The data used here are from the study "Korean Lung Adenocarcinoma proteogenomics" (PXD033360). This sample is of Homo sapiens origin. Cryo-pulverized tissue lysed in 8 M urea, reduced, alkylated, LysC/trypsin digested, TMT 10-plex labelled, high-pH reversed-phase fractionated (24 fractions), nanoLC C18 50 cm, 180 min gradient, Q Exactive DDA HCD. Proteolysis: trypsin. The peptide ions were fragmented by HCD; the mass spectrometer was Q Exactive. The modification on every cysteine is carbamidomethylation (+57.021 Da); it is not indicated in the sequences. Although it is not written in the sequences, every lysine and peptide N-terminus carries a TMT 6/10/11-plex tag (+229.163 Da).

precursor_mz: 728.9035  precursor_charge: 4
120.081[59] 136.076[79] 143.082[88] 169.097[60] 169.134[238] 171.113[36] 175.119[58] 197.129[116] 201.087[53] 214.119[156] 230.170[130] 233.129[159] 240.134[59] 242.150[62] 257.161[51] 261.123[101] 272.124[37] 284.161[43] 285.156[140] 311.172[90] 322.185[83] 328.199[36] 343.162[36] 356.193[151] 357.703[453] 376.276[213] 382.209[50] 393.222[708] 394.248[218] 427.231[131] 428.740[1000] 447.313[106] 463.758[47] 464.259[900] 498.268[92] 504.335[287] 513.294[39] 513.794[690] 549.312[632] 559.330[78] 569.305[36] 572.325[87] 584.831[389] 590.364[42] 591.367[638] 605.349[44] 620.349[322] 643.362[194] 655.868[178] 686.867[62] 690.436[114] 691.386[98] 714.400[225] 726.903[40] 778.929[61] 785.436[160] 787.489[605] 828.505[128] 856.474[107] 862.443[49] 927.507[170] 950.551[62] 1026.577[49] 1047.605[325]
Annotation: y1 376.276, y2 447.313, y3 504.335, y4 591.367, y5 690.436, y6 787.489, y6++ 394.248, y7 950.551, y8 1047.605, b4 572.325, b5 643.362, b6 714.400, b7 785.436, b8 856.474, b9 927.507, b10 1026.577, y12-NH3++ 686.867, int(AAA) 214.119, int(AAV) 242.150, int(AAE) 272.124, int(PVS) 284.161, int(AAAA) 285.156, int(AAAE) 343.162, Y immonium 136.076, cleaved tag 230.170
Peptide matches:
1. EAAAAAAAAVAAAAAAAAAAEPYPVSGAK (prob. 99%)
Modified residues: only the fixed ones | Elemental formula: C123[13C]8H212N32[15N]2O40 | Precursor error: +1.4 ppm | Matched intensity: 36% | Bonds covered: 15 of 28 | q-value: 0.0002 | Measured neutral mass: 2911.585 Da